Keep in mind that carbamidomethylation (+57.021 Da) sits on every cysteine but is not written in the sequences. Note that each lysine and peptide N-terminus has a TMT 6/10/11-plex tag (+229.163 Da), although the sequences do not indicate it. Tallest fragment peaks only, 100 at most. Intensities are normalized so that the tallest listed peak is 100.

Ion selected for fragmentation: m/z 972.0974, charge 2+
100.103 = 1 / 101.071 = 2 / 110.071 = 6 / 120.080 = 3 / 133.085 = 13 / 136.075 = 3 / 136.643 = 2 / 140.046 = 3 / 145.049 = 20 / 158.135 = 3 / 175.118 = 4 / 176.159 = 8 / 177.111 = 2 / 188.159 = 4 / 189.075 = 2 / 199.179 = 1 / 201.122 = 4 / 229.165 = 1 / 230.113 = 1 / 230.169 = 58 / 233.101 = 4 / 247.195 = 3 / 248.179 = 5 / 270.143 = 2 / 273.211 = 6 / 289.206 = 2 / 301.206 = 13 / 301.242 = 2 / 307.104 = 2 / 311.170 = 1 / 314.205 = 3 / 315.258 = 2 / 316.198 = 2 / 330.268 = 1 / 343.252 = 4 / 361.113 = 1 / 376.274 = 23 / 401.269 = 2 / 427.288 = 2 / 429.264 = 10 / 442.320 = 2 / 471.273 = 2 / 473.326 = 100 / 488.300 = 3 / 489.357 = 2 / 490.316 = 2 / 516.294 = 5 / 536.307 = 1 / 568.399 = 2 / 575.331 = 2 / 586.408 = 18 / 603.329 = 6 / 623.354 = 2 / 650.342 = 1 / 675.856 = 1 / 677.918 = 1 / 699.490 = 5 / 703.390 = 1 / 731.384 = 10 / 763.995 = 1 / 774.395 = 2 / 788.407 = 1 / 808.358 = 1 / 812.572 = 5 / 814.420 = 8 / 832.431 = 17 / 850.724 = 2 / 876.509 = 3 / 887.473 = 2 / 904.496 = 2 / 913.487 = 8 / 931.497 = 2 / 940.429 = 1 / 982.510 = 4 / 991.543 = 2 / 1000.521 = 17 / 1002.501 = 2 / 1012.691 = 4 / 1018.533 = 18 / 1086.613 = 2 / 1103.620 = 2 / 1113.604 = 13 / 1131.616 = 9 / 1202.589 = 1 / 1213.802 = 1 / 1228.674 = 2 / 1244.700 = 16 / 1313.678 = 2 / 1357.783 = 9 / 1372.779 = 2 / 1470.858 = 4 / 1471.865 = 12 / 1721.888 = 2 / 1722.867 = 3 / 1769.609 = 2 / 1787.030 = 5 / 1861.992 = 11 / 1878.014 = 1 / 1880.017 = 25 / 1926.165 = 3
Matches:
* AQSSQTVSILILPK [near certain]
Mods: only the fixed ones
Chemical formula: C82[13C]8H157N19[15N]2O25
Mass error: -3.4 ppm
Backbone bonds with an ion: 13 of 13
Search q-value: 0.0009
Protein match: Complement component C3 (NvC3-1, B9X080)
Residues: 884-897
Precursor neutral mass: 1942.180 Da
Order not shown by the fragments: none
Annotation:
* 101.071 = imm(Q)
* 201.122 = internal TV
* 230.113 = internal QT
* 230.169 = intact tag
* 273.211 = a1
* 301.206 = b1
* 314.205 = internal SIL
* 376.274 = y1
* 401.269 = a2
* 427.288 = internal SILI
* 429.264 = b2
* 473.326 = y2
* 488.300 = a3
* 516.294 = b3
* 568.399 = y3-H2O
* 575.331 = a4
* 586.408 = y3
* 603.329 = b4
* 699.490 = y4
* 703.390 = a5
* 731.384 = b5
* 812.572 = y5
* 814.420 = b6-H2O
* 832.431 = b6
* 913.487 = b7-H2O
* 931.497 = b7
* 1000.521 = b8-H2O
* 1012.691 = y7
* 1018.533 = b8
* 1103.620 = a9
* 1113.604 = b9-H2O
* 1131.616 = b9
* 1244.700 = b10
* 1357.783 = b11
* 1470.858 = b12

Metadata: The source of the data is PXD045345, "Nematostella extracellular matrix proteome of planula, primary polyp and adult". The sample was prepared from Nematostella vectensis. Sample details: material: decellularized mesoglea (extracellular matrix). Proteins were proteolysed with trypsin. Which instrument? Q Exactive.